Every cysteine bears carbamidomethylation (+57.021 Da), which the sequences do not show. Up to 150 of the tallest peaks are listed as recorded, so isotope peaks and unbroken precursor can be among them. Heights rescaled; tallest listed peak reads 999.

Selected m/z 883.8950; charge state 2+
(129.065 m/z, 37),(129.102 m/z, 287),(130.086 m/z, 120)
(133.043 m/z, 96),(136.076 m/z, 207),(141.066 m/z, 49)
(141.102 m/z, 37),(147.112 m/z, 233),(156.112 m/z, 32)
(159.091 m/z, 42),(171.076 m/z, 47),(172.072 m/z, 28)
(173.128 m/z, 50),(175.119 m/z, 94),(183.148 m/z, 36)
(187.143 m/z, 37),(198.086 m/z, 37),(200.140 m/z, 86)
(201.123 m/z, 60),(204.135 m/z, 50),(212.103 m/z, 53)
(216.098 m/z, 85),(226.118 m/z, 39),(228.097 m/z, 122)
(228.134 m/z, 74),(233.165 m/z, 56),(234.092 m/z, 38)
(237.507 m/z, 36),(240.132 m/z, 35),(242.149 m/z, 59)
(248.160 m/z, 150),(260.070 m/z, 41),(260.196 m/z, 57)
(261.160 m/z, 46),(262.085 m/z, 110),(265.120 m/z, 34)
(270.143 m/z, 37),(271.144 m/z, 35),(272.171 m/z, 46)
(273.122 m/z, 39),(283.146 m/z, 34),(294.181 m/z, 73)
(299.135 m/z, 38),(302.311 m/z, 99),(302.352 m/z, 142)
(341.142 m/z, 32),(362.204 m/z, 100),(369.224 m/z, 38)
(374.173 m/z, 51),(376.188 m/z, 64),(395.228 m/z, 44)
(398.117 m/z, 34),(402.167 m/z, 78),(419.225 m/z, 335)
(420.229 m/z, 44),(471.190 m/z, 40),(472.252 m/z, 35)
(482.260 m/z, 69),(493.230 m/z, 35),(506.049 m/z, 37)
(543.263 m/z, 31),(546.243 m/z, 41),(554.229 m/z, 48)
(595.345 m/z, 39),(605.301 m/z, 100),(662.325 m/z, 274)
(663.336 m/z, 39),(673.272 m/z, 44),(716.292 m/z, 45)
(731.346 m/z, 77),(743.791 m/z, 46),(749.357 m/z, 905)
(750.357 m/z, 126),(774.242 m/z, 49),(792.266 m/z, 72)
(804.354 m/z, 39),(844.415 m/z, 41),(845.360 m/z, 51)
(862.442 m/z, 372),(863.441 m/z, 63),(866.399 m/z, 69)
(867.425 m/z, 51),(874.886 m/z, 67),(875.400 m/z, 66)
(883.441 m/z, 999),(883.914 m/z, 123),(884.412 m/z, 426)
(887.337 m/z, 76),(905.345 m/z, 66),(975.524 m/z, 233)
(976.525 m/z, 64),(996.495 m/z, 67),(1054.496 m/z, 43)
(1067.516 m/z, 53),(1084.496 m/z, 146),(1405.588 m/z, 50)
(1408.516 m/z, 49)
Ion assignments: 129.10 is y1-H2O; 147.11 is y1; 1084.50 is y9; 130.09 is y1-NH3; 133.04 is imm(C(cam)); 874.89 is parent-H2O^2+; 875.40 is parent-NH3^2+; 376.19 is b3; 260.20 is y2; 233.17 is a2; 1408.52 is b11; 261.16 is b2
Best hit: LFDFCPEHCSDVLK
Match confidence: highly likely, 90%
Not ruled out: none close
Calculated mass: 1765.7804 Da | Precursor error: -2.8 ppm | Protein match: Elongation initiation factor 5C/ EIF4-gamma/eIF5/eIF2b-epsilon initiation factor/C-terminal domain (QR46_1726, A0A132NW34) | Residues: 245-258 | Measured neutral mass: 1765.775 Da

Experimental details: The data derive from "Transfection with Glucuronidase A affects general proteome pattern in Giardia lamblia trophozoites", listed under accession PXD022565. This one is from Giardia duodenalis assemblage B. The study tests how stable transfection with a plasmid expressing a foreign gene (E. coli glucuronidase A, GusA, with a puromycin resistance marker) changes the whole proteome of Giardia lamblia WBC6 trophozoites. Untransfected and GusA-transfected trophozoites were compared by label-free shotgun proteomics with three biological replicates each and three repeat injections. Sample conditions: strain: WBC6; material: trophozoites; genotype: wild type (untransfected); medium: modified TYI-S-33. The protease used was trypsin. How were the spectra acquired? On Q Exactive HF, using HCD.